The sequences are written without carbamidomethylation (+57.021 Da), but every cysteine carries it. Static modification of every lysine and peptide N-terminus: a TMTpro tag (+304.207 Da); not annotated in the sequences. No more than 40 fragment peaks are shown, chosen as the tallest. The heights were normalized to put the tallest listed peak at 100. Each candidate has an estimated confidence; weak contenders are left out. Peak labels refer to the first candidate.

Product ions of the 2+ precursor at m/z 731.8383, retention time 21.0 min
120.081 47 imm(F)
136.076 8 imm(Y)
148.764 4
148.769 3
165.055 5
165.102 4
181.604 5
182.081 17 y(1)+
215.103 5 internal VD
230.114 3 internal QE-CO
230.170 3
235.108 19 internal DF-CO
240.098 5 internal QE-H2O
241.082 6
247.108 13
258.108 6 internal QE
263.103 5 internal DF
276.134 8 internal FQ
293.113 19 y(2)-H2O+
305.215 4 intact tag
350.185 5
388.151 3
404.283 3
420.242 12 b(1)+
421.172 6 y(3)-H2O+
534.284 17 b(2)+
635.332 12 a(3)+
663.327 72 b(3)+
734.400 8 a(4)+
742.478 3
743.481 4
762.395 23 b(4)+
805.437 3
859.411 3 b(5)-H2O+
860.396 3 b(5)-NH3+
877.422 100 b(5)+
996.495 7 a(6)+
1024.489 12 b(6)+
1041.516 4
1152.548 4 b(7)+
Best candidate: DNEVDFQEY
Match confidence: near certain
Alternative assignments: none in contention
Modifications: only the fixed ones | Molecular formula: C58[13C]7H92N12[15N]2O24 | Calculated monoisotopic mass: 1461.6584 Da | Precursor mass error: +2.5 ppm | Explained intensity: 86% | Cleavages seen: 8 of 8 | Precursor neutral mass: 1461.662 Da | Order not fixed by the main ion series: none

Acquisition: Source organism: Mus musculus. Sample conditions: multiplex: pooled TMTpro-16plex channels of mixed experimental conditions. Protease used: trypsin. Peptides were fragmented with HCD and the spectra were recorded on Orbitrap Eclipse.